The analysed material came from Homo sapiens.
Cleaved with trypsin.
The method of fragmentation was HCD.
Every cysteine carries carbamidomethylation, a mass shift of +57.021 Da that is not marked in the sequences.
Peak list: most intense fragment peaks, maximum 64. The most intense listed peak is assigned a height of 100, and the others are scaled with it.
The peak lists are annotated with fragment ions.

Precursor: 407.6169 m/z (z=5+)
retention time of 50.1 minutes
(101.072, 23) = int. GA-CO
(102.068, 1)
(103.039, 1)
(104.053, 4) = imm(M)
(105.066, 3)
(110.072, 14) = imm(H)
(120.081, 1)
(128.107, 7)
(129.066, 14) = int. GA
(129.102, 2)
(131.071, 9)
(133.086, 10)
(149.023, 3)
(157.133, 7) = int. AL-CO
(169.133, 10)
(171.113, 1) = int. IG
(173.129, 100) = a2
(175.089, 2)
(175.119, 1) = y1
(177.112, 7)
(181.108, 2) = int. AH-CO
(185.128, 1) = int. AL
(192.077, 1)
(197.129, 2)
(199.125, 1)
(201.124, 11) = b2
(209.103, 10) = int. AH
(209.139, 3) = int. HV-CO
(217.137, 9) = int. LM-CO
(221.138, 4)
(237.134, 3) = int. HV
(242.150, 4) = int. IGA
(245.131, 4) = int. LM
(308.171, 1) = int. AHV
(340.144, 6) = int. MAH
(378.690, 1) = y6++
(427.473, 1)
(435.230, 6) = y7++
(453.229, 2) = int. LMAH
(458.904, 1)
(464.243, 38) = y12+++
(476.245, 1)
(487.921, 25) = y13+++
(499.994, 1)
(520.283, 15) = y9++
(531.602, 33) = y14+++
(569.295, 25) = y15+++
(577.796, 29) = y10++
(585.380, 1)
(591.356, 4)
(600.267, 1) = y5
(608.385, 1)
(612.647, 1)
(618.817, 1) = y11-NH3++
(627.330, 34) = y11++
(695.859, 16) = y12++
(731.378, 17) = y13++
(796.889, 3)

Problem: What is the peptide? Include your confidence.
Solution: SIGALMAHVDAVIRHCAGR, secure, 99%